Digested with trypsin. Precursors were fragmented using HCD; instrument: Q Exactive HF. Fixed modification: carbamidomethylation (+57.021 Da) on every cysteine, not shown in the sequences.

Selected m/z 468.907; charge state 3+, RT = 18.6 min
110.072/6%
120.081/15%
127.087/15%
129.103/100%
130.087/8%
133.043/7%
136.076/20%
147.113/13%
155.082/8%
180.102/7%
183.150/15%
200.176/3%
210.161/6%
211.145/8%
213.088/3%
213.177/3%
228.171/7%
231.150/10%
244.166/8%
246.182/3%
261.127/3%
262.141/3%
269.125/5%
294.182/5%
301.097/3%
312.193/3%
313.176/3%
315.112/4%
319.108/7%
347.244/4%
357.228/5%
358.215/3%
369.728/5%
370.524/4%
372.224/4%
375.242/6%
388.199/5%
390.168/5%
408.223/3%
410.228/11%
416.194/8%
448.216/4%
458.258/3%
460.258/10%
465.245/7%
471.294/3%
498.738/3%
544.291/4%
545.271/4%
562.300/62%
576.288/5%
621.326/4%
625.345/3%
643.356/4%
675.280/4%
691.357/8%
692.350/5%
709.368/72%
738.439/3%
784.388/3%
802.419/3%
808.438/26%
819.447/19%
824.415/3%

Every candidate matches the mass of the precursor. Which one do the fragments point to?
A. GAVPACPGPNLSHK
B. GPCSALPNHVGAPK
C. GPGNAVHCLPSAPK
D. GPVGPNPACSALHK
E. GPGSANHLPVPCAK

B.

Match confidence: almost certain
Marked peaks: imm H (110.072), a2 (127.087), y1-18 (129.103), y1-17 (130.087), imm C(cam) (133.043), y1 (147.113), b2 (155.082), y2 (244.166), b3 (315.112), y4 (372.224), y8(2+) (410.228), y9-17(2+) (458.258), y5 (471.294), y8-17 (802.419), y8 (819.447)
Likely interfering peptide: KVFPGNFK (2+, m/z 468.77): b2 (228.171), y2 (294.182), b3 (375.242), y3 (408.223), y4 (465.245), y5 (562.300), b6 (643.356), y6 (709.368), y7 (808.438)